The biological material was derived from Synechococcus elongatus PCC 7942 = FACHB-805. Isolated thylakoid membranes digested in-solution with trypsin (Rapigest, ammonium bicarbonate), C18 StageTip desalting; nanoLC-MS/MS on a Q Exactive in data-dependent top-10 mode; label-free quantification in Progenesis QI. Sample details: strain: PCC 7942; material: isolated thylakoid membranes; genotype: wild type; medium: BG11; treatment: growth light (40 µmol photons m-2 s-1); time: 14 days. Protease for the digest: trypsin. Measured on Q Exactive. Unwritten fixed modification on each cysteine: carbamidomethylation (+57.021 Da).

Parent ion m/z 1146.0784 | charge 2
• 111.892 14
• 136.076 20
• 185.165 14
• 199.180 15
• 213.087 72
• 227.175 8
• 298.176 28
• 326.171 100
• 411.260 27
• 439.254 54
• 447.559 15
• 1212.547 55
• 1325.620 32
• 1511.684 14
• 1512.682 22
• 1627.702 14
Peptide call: PDLIILDADLPGYNGFELCR [90%]
Mods: only the fixed ones
Chemical formula: C103H159N25O32S
Precursor mass error: +5.2 ppm
Precursor neutral mass: 2290.142 Da
Cleavage: one end was not made by the enzyme
Fragment assignments:
mz,ion
326.171,b3
213.087,b2
1212.547,y10
439.254,b4
1325.620,y11
298.176,a3
411.260,a4
1512.682,y13 M+1
136.076,imm. Y
199.180,internal-LI-CO
1511.684,y13
227.175,internal-LI